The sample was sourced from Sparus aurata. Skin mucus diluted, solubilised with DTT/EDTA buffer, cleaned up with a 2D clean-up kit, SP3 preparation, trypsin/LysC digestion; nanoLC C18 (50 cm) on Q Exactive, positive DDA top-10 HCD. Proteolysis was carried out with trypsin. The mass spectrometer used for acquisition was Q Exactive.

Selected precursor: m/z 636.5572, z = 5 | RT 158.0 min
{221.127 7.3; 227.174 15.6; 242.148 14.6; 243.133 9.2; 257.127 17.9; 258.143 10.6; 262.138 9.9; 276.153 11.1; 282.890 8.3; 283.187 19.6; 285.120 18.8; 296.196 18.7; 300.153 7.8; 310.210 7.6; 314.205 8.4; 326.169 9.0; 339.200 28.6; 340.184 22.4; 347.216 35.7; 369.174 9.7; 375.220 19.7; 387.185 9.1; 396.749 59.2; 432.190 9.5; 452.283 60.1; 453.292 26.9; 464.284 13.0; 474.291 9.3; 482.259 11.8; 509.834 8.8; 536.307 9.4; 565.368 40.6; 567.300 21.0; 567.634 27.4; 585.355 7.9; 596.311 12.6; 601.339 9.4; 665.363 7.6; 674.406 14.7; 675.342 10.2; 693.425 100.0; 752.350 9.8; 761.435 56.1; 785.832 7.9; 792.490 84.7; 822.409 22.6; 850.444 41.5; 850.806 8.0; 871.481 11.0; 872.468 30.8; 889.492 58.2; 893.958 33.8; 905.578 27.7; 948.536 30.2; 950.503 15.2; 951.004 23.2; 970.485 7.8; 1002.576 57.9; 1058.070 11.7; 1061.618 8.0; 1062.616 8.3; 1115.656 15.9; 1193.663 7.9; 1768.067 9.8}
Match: GELSIIPIELTLLSPC(cam)LHMLPHLHFGLK
Confidence: fairly confident
Modifications: carbamidomethylation on C16
Precursor error: +1.6 ppm
Matched intensity: 21%
Backbone bonds with an ion: 10 of 27
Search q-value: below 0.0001
From protein: Lysine--tRNA ligase (KARS1, A0A671XKX2)
Protein positions: 214-241
Species: Sparus aurata
Neutral mass: 3177.750 Da
Residues the ladder does not order: G1-L3, I5-L12, P15-L17, H18-M19, P21-L23, F25-K28
Annotated peaks: [(300.153, "b3"), (369.174, "b4-18"), (387.185, "b4"), (464.284, "y4"), (482.259, "b5-18"), (567.300, "y14^3+"), (567.634, "y14^3+ isotope"), (596.311, "y15^3+"), (601.339, "y5"), (665.363, "y11^2+"), (850.444, "y14^2+"), (893.958, "y15^2+"), (948.536, "y8"), (950.503, "y16^2+"), (951.004, "y16^2+ isotope"), (1061.618, "y9"), (1062.616, "y9 isotope")]